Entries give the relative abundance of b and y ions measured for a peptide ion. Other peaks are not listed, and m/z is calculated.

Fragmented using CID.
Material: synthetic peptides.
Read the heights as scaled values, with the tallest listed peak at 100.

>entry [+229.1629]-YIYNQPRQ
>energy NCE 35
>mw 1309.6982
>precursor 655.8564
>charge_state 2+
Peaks
- pic 582.822 intensité 100 b7++
- pic 911.482 intensité 67 b5
- pic 918.479 intensité 53 y7
- pic 805.395 intensité 45 y6
- pic 393.234 intensité 42 b1
- pic 506.318 intensité 34 b2
- pic 783.424 intensité 22 b4
- pic 400.230 intensité 16 y3
- pic 669.381 intensité 16 b3
- pic 642.332 intensité 13 y5
- pic 528.289 intensité 7 y4
- pic 303.178 intensité 2 y2
- pic 459.743 intensité 2 y7++
- pic 1008.535 intensité 2 b6
$$$$

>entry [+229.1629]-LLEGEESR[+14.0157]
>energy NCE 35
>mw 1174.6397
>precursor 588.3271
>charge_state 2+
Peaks
- pic 900.488 intensité 100 b6
- pic 276.167 intensité 78 y2
- pic 771.445 intensité 37 b5
- pic 833.400 intensité 28 y7
- pic 456.338 intensité 27 b2
- pic 343.254 intensité 26 b1
- pic 405.209 intensité 21 y3
- pic 987.520 intensité 15 b7
- pic 720.316 intensité 12 y6
- pic 189.135 intensité 6 y1
- pic 642.402 intensité 6 b4
- pic 534.252 intensité 2 y4
- pic 591.273 intensité 1 y5
$$$$

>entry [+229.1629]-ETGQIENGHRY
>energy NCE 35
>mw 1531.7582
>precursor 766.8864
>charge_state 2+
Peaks
- pic 646.306 intensité 100 y5
- pic 887.467 intensité 70 b6
- pic 676.349 intensité 67 b10++
- pic 1174.560 intensité 48 y10
- pic 645.341 intensité 40 b4
- pic 888.432 intensité 34 y7
- pic 359.213 intensité 28 b1
- pic 1001.510 intensité 22 b7
- pic 1073.512 intensité 21 y9
- pic 1058.532 intensité 16 b8
- pic 775.348 intensité 15 y6
- pic 460.260 intensité 12 b2
- pic 532.263 intensité 12 y4
- pic 1195.590 intensité 12 b9
- pic 517.282 intensité 9 b3
- pic 598.299 intensité 9 b9++
- pic 338.182 intensité 7 y2
- pic 1016.491 intensité 7 y8
- pic 475.241 intensité 4 y3
- pic 587.784 intensité 3 y10++
- pic 537.260 intensité 1 y9++
$$$$

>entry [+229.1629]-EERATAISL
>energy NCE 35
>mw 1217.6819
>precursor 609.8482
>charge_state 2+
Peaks
- pic 544.301 intensité 100 b8++
- pic 500.785 intensité 58 b7++
- pic 444.243 intensité 41 b6++
- pic 860.484 intensité 16 y8
- pic 430.745 intensité 13 y8++
- pic 644.357 intensité 13 b3
- pic 1000.562 intensité 13 b7
- pic 359.213 intensité 12 b1
- pic 488.255 intensité 12 b2
- pic 731.441 intensité 12 y7
- pic 408.724 intensité 9 b5++
- pic 575.340 intensité 9 y6
- pic 887.478 intensité 9 b6
- pic 219.134 intensité 5 y2
- pic 358.200 intensité 3 b4++
- pic 816.441 intensité 3 b5
- pic 332.218 intensité 2 y3
- pic 504.303 intensité 2 y5
- pic 1087.594 intensité 2 b8
- pic 715.394 intensité 1 b4
$$$$

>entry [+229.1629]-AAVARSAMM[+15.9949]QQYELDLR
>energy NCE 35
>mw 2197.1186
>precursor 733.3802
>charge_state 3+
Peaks
- pic 955.969 intensité 100 b15++
- pic 288.203 intensité 35 y2
- pic 695.860 intensité 5 b11++
- pic 841.913 intensité 5 b13++
- pic 698.451 intensité 3 b5
- pic 707.329 intensité 3 y11++
- pic 777.392 intensité 3 b12++
- pic 898.455 intensité 3 b14++
- pic 516.314 intensité 2 y4
- pic 987.561 intensité 2 b8
- pic 1012.511 intensité 2 b16++
$$$$

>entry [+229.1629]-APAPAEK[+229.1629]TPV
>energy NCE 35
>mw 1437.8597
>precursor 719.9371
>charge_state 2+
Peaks
- pic 1138.667 intensité 100 y9
- pic 612.871 intensité 72 b8++
- pic 301.207 intensité 54 b1
- pic 970.577 intensité 45 y7
- pic 562.347 intensité 40 b7++
- pic 485.792 intensité 26 y7++
- pic 469.297 intensité 23 b3
- pic 569.837 intensité 22 y9++
- pic 673.445 intensité 19 y4
- pic 766.430 intensité 18 b6
- pic 802.487 intensité 7 y5
- pic 1041.614 intensité 6 y8
- pic 398.260 intensité 5 b2
- pic 637.387 intensité 5 b5
- pic 873.524 intensité 3 y6
- pic 215.139 intensité 2 y2
- pic 521.311 intensité 2 y8++
- pic 661.398 intensité 2 b9++
- pic 1123.688 intensité 2 b7
- pic 1224.735 intensité 2 b8
- pic 316.187 intensité 1 y3
$$$$

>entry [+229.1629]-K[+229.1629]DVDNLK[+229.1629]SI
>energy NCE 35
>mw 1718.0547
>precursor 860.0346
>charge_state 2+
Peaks
- pic 803.519 intensité 100 y5
- pic 916.550 intensité 62 b4
- pic 750.971 intensité 49 b7++
- pic 702.455 intensité 35 b2
- pic 1017.614 intensité 25 y7
- pic 794.487 intensité 22 b8++
- pic 1132.641 intensité 10 y8
- pic 587.428 intensité 9 b1
- pic 576.392 intensité 8 y3
- pic 801.523 intensité 7 b3
- pic 1143.677 intensité 7 b6
- pic 689.476 intensité 6 y4
- pic 918.546 intensité 6 y6
- pic 1030.593 intensité 6 b5
- pic 458.779 intensité 3 b4++
- pic 572.342 intensité 2 b6++
$$$$

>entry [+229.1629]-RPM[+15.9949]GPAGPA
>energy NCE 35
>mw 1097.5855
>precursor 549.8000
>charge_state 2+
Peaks
- pic 505.276 intensité 100 b8++
- pic 386.271 intensité 58 b1
- pic 456.750 intensité 56 b7++
- pic 713.329 intensité 44 y8
- pic 469.241 intensité 34 y6
- pic 187.108 intensité 32 y2
- pic 344.194 intensité 32 b4++
- pic 428.239 intensité 30 b6++
- pic 412.219 intensité 24 y5
- pic 483.324 intensité 23 b2
- pic 912.492 intensité 23 b7
- pic 244.129 intensité 18 y3
- pic 630.359 intensité 18 b3
- pic 855.471 intensité 16 b6
- pic 687.381 intensité 14 b4
- pic 315.166 intensité 7 y4
- pic 392.720 intensité 4 b5++
- pic 784.434 intensité 4 b5
- pic 616.276 intensité 2 y7
$$$$

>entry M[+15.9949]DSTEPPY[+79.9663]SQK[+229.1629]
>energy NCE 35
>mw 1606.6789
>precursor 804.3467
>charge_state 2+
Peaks
- pic 1028.502 intensité 100 y6
- pic 514.754 intensité 40 y6++
- pic 580.192 intensité 24 b5
- pic 774.297 intensité 8 b7
- pic 376.276 intensité 6 y1
- pic 591.366 intensité 4 y3
- pic 673.316 intensité 4 y9++
- pic 931.449 intensité 4 y5
- pic 263.070 intensité 3 b2
- pic 350.102 intensité 3 b3
- pic 451.149 intensité 2 b4
- pic 504.334 intensité 2 y2
- pic 677.245 intensité 2 b6
- pic 730.829 intensité 2 y10++
- pic 1232.418 intensité 2 b10
- pic 466.228 intensité 1 y5++
- pic 629.800 intensité 1 y8++
- pic 834.396 intensité 1 y4
- pic 1017.327 intensité 1 b8
- pic 1157.544 intensité 1 y7
$$$$

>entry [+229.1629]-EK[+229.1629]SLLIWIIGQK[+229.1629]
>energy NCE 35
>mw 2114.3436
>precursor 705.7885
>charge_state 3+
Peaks
- pic 721.463 intensité 100 b8++
- pic 561.356 intensité 62 y3
- pic 778.005 intensité 60 b9++
- pic 571.881 intensité 51 b6++
- pic 664.921 intensité 51 b7++
- pic 674.440 intensité 48 y4
- pic 515.339 intensité 37 b5++
- pic 806.516 intensité 24 b10++
- pic 787.524 intensité 16 y5
- pic 973.603 intensité 13 y6
- pic 504.334 intensité 12 y2
- pic 458.797 intensité 10 b4++
- pic 870.545 intensité 10 b11++
- pic 376.276 intensité 9 y1
- pic 1142.755 intensité 7 b6
- pic 487.305 intensité 4 y6++
- pic 656.931 intensité 4 y9++
- pic 1029.671 intensité 3 b5
- pic 1086.687 intensité 3 y7
- pic 402.255 intensité 2 b3++
- pic 600.389 intensité 2 y8++
- pic 1328.834 intensité 2 b7
- pic 879.076 intensité 1 y11++
- pic 916.587 intensité 1 b4
- pic 1199.771 intensité 1 y8
$$$$

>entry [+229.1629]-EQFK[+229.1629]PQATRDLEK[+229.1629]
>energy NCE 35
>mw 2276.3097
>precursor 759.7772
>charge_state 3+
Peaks
- pic 1061.615 intensité 100 y7
- pic 830.465 intensité 36 b10++
- pic 951.528 intensité 32 b12++
- pic 960.059 intensité 21 y12++
- pic 644.377 intensité 19 b7++
- pic 618.402 intensité 15 y3
- pic 376.276 intensité 13 y1
- pic 733.429 intensité 13 y4
- pic 634.340 intensité 10 b3
- pic 822.496 intensité 10 y10++
- pic 991.598 intensité 10 b4
- pic 896.030 intensité 9 y11++
- pic 359.213 intensité 7 b1
- pic 487.271 intensité 6 b2
- pic 772.951 intensité 6 b9++
- pic 505.318 intensité 5 y2
- pic 608.858 intensité 5 b6++
- pic 496.302 intensité 4 b4++
- pic 531.311 intensité 4 y7++
- pic 694.901 intensité 4 b8++
- pic 1287.746 intensité 4 b7
- pic 887.007 intensité 3 b11++
- pic 1286.727 intensité 3 y9
- pic 595.341 intensité 2 y8++
- pic 445.269 intensité 1 y5++
- pic 544.829 intensité 1 b5++
- pic 990.578 intensité 1 y6
- pic 1216.709 intensité 1 b6
$$$$

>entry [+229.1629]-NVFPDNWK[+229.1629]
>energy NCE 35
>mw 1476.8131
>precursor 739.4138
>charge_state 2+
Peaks
- pic 888.478 intensité 100 y5
- pic 676.398 intensité 91 y3
- pic 802.430 intensité 76 b5
- pic 590.350 intensité 63 b3
- pic 1035.546 intensité 51 y6
- pic 443.282 intensité 44 b2
- pic 344.213 intensité 31 b1
- pic 562.355 intensité 20 y2
- pic 1134.615 intensité 18 y7
- pic 376.276 intensité 14 y1
- pic 1102.552 intensité 8 b7
- pic 916.473 intensité 7 b6
- pic 791.425 intensité 5 y4
- pic 444.742 intensité 4 y5++
- pic 687.403 intensité 2 b4
$$$$